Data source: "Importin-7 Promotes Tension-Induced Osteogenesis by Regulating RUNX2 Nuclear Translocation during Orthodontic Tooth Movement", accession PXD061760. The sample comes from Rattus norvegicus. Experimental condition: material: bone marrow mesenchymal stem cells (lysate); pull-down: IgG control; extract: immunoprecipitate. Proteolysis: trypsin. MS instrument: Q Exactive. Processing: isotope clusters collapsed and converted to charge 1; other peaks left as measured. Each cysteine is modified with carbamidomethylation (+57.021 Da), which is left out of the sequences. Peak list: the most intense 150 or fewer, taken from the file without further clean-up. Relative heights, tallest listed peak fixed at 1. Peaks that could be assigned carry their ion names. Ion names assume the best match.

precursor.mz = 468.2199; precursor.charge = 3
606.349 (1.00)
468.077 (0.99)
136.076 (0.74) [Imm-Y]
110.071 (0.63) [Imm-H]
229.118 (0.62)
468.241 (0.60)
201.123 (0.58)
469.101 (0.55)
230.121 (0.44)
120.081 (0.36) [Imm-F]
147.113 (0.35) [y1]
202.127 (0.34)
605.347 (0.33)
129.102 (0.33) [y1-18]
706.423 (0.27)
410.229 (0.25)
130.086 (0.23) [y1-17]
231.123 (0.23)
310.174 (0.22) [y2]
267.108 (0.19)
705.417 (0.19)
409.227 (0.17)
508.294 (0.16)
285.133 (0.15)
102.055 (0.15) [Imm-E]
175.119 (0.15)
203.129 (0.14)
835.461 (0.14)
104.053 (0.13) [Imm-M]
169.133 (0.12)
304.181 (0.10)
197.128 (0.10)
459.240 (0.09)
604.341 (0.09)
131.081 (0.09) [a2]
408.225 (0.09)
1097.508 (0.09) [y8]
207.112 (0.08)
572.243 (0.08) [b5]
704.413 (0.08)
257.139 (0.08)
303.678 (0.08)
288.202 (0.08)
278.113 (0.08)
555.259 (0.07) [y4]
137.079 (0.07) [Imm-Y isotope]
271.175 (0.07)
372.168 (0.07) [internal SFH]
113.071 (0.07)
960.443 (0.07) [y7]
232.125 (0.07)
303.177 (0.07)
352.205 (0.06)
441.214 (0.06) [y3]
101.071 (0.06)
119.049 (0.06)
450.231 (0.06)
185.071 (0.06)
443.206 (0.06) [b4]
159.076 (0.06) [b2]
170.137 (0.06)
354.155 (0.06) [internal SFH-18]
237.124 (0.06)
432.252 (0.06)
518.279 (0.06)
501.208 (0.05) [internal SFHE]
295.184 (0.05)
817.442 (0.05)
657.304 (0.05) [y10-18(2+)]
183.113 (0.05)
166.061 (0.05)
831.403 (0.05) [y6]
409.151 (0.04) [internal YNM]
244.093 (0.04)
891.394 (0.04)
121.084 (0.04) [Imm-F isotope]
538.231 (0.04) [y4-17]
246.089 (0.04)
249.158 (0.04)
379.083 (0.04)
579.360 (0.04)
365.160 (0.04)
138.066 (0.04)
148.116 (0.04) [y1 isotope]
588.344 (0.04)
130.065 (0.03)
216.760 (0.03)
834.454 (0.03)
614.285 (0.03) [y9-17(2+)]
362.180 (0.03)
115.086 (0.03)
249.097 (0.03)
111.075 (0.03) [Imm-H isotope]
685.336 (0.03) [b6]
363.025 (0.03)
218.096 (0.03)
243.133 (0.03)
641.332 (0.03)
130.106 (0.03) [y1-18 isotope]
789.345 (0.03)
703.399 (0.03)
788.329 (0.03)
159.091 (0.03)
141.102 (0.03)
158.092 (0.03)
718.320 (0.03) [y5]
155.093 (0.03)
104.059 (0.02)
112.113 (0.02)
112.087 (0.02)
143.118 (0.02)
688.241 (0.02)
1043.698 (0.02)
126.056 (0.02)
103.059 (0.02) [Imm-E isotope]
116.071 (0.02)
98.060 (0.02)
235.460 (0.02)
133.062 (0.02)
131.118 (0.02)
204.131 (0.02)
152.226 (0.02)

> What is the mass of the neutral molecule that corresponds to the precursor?
First m/z − 1.00728, then × 3: 1401.638 Da.

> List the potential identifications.
1. ASFHELYNMYK: high

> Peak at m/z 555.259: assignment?
The ion observed at m/z 555.259 is y4. It represents the last 4 residues (NMYK), charge 1+.

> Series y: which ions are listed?
y1, y2, y3, y4, y5, y6, y7 and y8.